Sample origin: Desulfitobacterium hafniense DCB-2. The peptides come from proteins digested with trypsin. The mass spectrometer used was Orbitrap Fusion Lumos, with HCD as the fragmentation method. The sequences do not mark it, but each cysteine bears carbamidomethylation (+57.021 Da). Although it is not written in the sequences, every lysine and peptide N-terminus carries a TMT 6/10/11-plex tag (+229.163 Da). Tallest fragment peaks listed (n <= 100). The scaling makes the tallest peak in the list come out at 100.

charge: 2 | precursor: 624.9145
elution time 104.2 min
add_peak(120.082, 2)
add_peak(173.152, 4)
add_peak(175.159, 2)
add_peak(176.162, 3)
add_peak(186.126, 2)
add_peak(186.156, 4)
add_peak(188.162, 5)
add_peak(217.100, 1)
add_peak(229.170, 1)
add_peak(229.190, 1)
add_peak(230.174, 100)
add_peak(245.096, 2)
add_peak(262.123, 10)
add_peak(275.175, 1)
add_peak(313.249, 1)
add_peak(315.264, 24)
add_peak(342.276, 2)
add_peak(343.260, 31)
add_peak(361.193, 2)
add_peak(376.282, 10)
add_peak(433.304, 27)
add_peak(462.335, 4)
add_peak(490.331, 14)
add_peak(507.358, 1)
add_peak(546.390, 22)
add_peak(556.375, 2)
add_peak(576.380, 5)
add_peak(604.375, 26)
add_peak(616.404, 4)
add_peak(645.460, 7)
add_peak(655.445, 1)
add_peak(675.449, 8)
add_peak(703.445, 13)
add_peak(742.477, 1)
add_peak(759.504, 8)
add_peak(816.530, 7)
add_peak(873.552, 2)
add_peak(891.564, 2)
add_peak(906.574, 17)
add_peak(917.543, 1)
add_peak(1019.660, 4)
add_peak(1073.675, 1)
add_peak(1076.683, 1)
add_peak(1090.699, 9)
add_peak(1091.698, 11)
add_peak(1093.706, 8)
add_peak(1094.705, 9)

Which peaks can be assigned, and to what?
y1 +K = 376.282, y2 +G = 433.304, y3 +L = 546.390, y4 +V = 645.460, y5 +N = 759.504, y6 +F = 906.574, b1 +I = 343.260, b2 +F = 490.331, b3 +N = 604.375, b4 +V = 703.445, b5 +L = 816.530, b6 +G = 873.552, y5-NH3 = 742.477, a1 = 315.264, a2 = 462.335, a3 = 576.380, a4 = 675.449, precursor-NH3²⁺ = 616.404, internal-FN = 262.123, internal-FNV = 361.193, immonium F = 120.082, whole tag = 230.174

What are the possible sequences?
IFNVLGK (confidence 99%)

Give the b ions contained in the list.
b1, b2, b3, b4, b5 and b6.

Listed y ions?
y1, y2, y3, y4, y5 and y6.

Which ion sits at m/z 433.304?
Peak m/z 433.304 -> y2: the last 2 residues (GK), charge 1+.

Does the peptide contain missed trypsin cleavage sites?
None were missed.